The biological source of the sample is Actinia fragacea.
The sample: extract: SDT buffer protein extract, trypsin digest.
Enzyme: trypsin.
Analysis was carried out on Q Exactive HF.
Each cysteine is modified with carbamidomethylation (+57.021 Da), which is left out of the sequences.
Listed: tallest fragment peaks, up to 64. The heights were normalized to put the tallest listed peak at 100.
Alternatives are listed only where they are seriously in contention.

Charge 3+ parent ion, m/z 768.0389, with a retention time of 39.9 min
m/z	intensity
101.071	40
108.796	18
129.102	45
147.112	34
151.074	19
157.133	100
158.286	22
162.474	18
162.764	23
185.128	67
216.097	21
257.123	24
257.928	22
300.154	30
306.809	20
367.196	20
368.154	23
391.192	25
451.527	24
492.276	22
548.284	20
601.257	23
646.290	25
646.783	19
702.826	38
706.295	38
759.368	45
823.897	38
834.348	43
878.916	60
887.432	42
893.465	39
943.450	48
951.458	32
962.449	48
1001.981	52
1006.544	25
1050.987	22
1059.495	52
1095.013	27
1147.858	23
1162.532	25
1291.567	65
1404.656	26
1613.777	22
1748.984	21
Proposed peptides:
#1 LADTQQQLIEAEKQADESER (90%)
Elemental formula: C94H156N28O39
Calculated monoisotopic mass: 2301.1084 Da
Precursor error: -5.9 ppm
Explained intensity: 60%
Bond coverage: 13 of 19
Measured neutral mass: 2301.095 Da
Order not fixed by the main ion series: A11-E12, A15-E17, S18-R20
Assignments: 157.133 (a2), 185.128 (b2), 1291.567 (y11), 878.916 (y15-NH3++), 1001.981 (y17++), 1059.495 (y18++), 962.449 (y8), 759.368 (y13++), 834.348 (y7), 887.432 (y15++), 101.071 (Imm-Q), 702.826 (y12++), 706.295 (y6), 951.458 (y16++), 300.154 (b3), 1095.013 (y19++), 1404.656 (y12), 646.290 (y11++), 391.192 (y3), 1162.532 (y10), 257.123 (int(QQ)), 1050.987 (y18-NH3++)